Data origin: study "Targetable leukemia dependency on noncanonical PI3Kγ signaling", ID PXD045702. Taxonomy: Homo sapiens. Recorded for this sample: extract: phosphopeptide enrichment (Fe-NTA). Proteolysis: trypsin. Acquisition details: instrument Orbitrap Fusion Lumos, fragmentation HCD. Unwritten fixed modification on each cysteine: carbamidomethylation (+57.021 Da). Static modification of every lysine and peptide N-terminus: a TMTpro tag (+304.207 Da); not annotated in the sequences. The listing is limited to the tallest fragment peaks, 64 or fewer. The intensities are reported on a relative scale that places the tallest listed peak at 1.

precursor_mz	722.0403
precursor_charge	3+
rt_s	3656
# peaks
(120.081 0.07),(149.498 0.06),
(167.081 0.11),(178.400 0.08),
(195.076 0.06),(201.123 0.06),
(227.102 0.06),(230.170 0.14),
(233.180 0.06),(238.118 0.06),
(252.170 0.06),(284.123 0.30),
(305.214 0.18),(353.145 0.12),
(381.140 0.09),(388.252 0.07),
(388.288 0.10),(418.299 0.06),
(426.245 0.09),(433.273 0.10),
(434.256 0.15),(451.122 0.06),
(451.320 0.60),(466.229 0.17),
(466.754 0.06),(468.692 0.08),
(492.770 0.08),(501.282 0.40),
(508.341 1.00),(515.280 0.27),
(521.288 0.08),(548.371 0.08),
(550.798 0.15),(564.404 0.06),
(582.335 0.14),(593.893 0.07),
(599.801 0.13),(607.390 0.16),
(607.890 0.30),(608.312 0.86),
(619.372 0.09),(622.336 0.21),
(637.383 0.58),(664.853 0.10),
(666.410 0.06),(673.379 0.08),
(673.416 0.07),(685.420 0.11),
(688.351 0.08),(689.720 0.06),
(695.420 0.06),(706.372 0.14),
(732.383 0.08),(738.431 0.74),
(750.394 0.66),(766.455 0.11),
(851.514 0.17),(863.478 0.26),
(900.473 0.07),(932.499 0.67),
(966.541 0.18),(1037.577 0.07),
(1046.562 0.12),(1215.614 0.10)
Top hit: ESTQLS(+79.97)PADLTEGK
Confidence: 0.99
Next best: none
Precursor mass error: +1.5 ppm | Bonds covered: 12 of 13 | Order not shown by the fragments: S6-P7
Marked peaks: 508.341 [y2]; 738.431 [y4]; 932.499 [b6-H3PO4]; 750.394 [b4]; 451.320 [y1]; 637.383 [y3]; 284.123 [internal PAD]; 863.478 [b5]; 622.336 [b3]; 305.214 [intact tag]; 966.541 [y6]; 851.514 [y5]; 434.256 [b1]; 1215.614 [b9-H3PO4]; 619.372 [y3-H2O]; 732.383 [b4-H2O]; 521.288 [b2]; 1037.577 [y7]; 451.122 [internal S(+79.97)PAD]